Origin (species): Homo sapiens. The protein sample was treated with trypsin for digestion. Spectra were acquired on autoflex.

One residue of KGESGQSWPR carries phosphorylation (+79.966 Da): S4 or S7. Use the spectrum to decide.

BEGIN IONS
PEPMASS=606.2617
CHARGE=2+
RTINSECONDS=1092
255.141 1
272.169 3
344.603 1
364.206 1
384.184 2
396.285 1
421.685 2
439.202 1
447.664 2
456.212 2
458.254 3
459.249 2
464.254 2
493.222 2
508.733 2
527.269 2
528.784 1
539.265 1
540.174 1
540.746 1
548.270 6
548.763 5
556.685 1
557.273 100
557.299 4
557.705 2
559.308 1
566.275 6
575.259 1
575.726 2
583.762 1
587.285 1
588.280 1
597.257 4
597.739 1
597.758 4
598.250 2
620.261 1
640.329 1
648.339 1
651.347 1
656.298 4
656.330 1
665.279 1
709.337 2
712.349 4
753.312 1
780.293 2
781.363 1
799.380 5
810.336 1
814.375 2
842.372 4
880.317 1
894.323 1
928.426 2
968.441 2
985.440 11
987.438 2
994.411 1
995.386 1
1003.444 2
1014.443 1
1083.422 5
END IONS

b6 at 587.285, y5 at 753.312 and y6 at 810.336 can be explained by S7 but not by S4. The residue carrying it is S7: KGESGQS[Phospho]WPR.

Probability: 99%
Peak assignments:
272.169 y2
458.254 y3
753.312 y5
810.336 y6
1083.422 y9
587.285 b6
255.141 y2-NH3
527.269 y4-H3PO4
712.349 y6-H3PO4
799.380 y7-H3PO4
928.426 y8-H3PO4
985.440 y9-H3PO4
493.222 y9-H3PO4^2
384.184 b4-H2O
656.298 b7-H3PO4
842.372 b8-H3PO4
421.685 b8-H3PO4^2
557.273 precursor-H3PO4^2
597.257 precursor-H2O^2
597.758 precursor-NH3^2